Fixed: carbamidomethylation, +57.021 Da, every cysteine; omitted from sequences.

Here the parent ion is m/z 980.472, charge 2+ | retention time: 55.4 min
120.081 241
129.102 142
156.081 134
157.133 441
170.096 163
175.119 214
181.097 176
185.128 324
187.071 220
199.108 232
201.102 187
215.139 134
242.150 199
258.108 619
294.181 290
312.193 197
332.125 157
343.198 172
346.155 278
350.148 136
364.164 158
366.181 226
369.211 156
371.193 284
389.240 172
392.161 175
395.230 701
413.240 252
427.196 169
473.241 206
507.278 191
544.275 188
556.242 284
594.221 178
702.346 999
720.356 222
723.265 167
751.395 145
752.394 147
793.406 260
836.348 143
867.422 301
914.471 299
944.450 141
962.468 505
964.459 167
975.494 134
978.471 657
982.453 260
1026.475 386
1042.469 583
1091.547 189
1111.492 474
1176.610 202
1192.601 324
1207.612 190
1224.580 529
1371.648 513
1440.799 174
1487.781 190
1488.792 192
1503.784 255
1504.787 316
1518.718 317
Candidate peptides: {"ALGEAFFLEDFW(ox)ELEK": "75%"}
Ions assigned: y5-H2O 702.346, int(GEA) 258.108, y9 1224.580, y10 1371.648, y8 1111.492, a2 157.133, b2 185.128, y11 1518.718, y6 867.422, b4 371.193, y7 982.453, imm(F) 120.081, int(AFF) 366.181, y5 720.356, b3 242.150, int(EDFW(ox)) 594.221, a4 343.198, y3 389.240, y1-H2O 129.102

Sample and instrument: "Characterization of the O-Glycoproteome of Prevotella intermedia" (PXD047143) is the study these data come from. Sampled organism(s): Prevotella intermedia ATCC 25611 = DSM 20706. Recorded for this sample: strain: ATCC 25611. enzyme=trypsin. MS instrument: Orbitrap Fusion Lumos.